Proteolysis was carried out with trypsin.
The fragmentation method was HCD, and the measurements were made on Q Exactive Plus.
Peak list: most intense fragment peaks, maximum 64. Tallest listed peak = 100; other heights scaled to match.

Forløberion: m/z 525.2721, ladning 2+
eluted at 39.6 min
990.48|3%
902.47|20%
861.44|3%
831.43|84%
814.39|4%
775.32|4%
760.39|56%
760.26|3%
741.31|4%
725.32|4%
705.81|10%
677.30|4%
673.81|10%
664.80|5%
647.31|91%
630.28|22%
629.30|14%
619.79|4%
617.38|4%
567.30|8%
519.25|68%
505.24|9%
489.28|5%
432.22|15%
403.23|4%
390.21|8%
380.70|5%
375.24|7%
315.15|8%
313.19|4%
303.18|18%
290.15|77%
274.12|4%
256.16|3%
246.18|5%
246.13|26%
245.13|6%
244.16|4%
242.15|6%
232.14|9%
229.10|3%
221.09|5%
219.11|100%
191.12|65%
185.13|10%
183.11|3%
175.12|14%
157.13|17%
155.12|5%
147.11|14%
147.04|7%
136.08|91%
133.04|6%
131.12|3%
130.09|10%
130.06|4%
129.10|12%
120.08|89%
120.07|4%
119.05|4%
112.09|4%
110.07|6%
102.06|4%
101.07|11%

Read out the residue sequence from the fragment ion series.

The precursor at m/z 525.2721 with charge 2+ has a neutral mass of 1048.530 Da.

y series, C-terminal end first, starting from the mass of water plus a proton (19.018):
y1 175.12: +156.10 = R
y2 232.14: +57.02 = G
y3 303.18: +71.04 = A
y4 432.22: +129.04 = E
y5 519.25: +87.03 = S
y6 647.31: +128.06 = Q
y7 760.39: +113.08 = L/I
y8 831.43: +71.04 = A
y9 902.47: +71.04 = A
Mass difference, last y ion to MH+: 147.07 = F

With a proton (1.007) as the starting point, the b ladder from the N-terminus reads:
b2 219.11: +218.10 = perhaps A + F (order unknown)
b3 290.15: +71.04 = A
b4 403.23: +113.08 = L/I

Matched peptide: FAALQSEAGR. Calculated mass: 1048.530 Da. Note that the steps do not separate L from I.

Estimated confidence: very strong
Fragment annotation: 101.07 -> imm(Q); 102.06 -> imm(E); 112.09 -> imm(R-NH3); 120.08 -> imm(F); 157.13 -> int AL-CO; 175.12 -> y1; 185.13 -> int AL; 191.12 -> a2; 219.11 -> b2; 232.14 -> y2; 242.15 -> int LQ; 256.16 -> int AAL; 290.15 -> b3; 303.18 -> y3; 313.19 -> int ALQ; 315.15 -> y6-H2O++; 375.24 -> a4; 380.70 -> y7++; 403.23 -> b4; 432.22 -> y4; 519.25 -> y5; 629.30 -> y6-H2O; 630.28 -> y6-NH3; 647.31 -> y6; 760.39 -> y7; 831.43 -> y8; 902.47 -> y9